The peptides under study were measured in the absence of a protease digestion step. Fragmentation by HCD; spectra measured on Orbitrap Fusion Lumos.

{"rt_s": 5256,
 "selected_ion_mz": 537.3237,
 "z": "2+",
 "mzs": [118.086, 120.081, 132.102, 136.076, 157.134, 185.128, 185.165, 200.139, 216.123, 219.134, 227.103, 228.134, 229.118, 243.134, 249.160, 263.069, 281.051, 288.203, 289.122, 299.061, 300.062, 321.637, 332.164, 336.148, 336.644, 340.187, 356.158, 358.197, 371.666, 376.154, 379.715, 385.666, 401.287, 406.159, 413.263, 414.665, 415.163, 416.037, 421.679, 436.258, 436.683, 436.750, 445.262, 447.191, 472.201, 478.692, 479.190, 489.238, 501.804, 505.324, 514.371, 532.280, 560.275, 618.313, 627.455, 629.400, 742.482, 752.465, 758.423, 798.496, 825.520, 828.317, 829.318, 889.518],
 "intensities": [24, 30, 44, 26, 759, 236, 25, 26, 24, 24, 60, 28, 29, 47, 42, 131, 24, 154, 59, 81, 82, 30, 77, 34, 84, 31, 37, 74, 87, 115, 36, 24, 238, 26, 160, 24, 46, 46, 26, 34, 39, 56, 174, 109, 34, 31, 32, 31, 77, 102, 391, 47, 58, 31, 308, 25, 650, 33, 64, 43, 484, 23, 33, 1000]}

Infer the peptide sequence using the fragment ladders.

The 2+ precursor at m/z 537.3237 corresponds to a neutral mass of 1072.633 Da.

Reading from the C-terminal end, the y series starts at water plus a proton (19.018):
y1 132.102: +113.084 = L/I
y2 288.203: +156.101 = R
y3 401.287: +113.084 = L/I
y4 514.371: +113.084 = L/I
y5 627.455: +113.084 = L/I
y6 742.482: +115.027 = D
y7 889.518: +147.036 = M(+15.99)
From the last y ion to the intact peptide (MH+): 184.12 = perhaps A + L/I (order unknown)

b fragments, read from the N-terminus, starting with one proton (1.007):
b2 185.128: +184.121 = perhaps A + L/I (order unknown)
b3 332.164: +147.036 = M(+15.99)
b4 447.191: +115.027 = D
b5 560.275: +113.084 = L/I

That gives [gap 184.121]M[+15.9949]DLLLRL; these steps do not settle the rest. Mass does not tell L from I, so L stands for either.

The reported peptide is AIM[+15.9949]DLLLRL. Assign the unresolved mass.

Gap 184.121 -> AI (184.121)
Whole peptide: calculated 1072.631 Da, measured 1072.633.

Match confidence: 85%
Other candidates: ALM[+15.9949]DLLLRL - 15%
Fragment ions under the best match:
132.10 → y1
157.13 → a2
185.13 → b2
229.12 → DL internal
263.07 → M[+15.9949]D internal
288.20 → y2
332.16 → b3
376.15 → IM[+15.9949]D internal
401.29 → y3
413.26 → y7-CH4SO++
436.26 → y7-H2O++
436.75 → y7-NH3++
445.26 → y7++
447.19 → b4
489.24 → IM[+15.9949]DL internal
501.80 → y8++
505.32 → parent-CH4SO++
514.37 → y4
532.28 → a5
560.28 → b5
627.46 → y5
742.48 → y6
825.52 → y7-CH4SO
889.52 → y7